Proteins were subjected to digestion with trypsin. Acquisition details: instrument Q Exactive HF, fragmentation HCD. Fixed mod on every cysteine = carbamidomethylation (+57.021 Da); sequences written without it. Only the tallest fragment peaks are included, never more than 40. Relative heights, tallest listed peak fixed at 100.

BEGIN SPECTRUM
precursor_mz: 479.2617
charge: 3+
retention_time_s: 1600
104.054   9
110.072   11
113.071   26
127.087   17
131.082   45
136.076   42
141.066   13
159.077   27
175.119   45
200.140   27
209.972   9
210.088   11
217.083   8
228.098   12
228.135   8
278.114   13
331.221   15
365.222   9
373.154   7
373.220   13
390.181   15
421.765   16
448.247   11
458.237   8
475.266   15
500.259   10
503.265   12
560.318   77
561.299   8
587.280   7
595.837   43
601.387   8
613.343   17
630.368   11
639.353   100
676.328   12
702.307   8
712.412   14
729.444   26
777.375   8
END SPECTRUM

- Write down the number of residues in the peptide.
  Number of residues: 13.

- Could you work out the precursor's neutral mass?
  1434.763 Da, which is the difference m/z − 1.00728 multiplied by 3.

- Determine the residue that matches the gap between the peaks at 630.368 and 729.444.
  That is a gap of 99.076, so it matches valine (V) (residue mass 99.068).

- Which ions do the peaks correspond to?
  y1 at 175.119; y2 at 331.221; y5 at 630.368; y6 at 729.444; y6++ at 365.222; y7++ at 421.765; y9++ at 560.318; y10++ at 595.837; y11++ at 639.353; b2 at 159.077; y4-NH3 at 500.259; y5-NH3 at 613.343; y6-NH3 at 712.412; b2-H2O at 141.066; b3-H2O at 228.098; a2 at 131.082; internal NL-CO at 200.140; internal NL at 228.135; internal YN at 278.114; Imm-Y at 136.076

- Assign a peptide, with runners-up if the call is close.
  * GTSAYNLVLGERR: secure, 99%

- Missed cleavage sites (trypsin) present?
  missed=1; after R12.

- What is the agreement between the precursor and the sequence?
  The m/z calculates to 479.2599, so the error is +3.7 ppm.

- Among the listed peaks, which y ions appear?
  y1, y2, y5, y6, y7, y9, y10 and y11.

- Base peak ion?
  The ion at m/z 639.353 is y11++, corresponding to the last 11 residues (SAYNLVLGERR), charge 2+.